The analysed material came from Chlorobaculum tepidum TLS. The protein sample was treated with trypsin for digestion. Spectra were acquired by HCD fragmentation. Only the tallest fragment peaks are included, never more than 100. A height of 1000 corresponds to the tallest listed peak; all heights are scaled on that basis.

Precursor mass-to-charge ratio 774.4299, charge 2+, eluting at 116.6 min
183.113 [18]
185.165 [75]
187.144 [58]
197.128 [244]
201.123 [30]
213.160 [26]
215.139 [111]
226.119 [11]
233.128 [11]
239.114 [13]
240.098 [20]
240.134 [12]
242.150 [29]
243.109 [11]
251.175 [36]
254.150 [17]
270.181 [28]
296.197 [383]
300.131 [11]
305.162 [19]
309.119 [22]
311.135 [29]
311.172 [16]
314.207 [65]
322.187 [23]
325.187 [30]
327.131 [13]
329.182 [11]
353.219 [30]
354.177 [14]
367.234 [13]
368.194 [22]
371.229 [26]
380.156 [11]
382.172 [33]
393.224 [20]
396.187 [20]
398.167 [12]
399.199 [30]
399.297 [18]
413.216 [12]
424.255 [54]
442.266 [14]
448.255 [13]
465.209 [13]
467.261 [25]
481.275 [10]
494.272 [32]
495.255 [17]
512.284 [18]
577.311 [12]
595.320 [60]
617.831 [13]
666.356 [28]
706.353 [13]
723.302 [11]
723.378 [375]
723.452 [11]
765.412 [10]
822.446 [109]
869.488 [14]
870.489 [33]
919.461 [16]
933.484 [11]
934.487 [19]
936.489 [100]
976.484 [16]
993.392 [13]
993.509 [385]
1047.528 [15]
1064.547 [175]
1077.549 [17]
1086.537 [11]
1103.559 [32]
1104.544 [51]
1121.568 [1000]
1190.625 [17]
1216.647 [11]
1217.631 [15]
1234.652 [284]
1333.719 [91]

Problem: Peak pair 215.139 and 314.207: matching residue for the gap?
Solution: Taking the difference yields 99.068, in agreement with valine (V), residue mass 99.068.

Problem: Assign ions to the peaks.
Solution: 322.19 (y2); 393.22 (y3); 494.27 (y4); 595.32 (y5); 666.36 (y6); 723.38 (y7); 822.45 (y8); 936.49 (y9); 993.51 (y10); 1064.55 (y11); 1121.57 (y12); 1234.65 (y13); 617.83 (y13^2); 1333.72 (y14); 215.14 (b2); 314.21 (b3); 305.16 (y2-17); 577.31 (y5-18); 706.35 (y7-17); 919.46 (y9-17); 976.48 (y10-17); 1047.53 (y11-17); 1103.56 (y12-18); 1104.54 (y12-17); 1216.65 (y13-18); 1217.63 (y13-17); 197.13 (b2-18); 296.20 (b3-18); 187.14 (a2); 183.11 (int(TV-18)); 185.17 (int(VI-28)); 201.12 (int(TV)); 213.16 (int(VI)); 242.15 (int(IGA)); 243.11 (int(AGN)); 270.18 (int(VIG)); 300.13 (int(GAGN)); 329.18 (int(VGAT)); 371.23 (int(TVIG))

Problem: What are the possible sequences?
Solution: ITVIGAGNVGATTAFR [almost certain]

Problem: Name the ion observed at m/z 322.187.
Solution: The ion observed at m/z 322.187 is y2. It represents the last 2 residues (FR), charge 1+.

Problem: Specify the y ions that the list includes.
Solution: y2, y3, y4, y5, y6, y7, y8, y9, y10, y11, y12, y13 and y14.

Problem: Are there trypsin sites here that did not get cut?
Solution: No site was missed.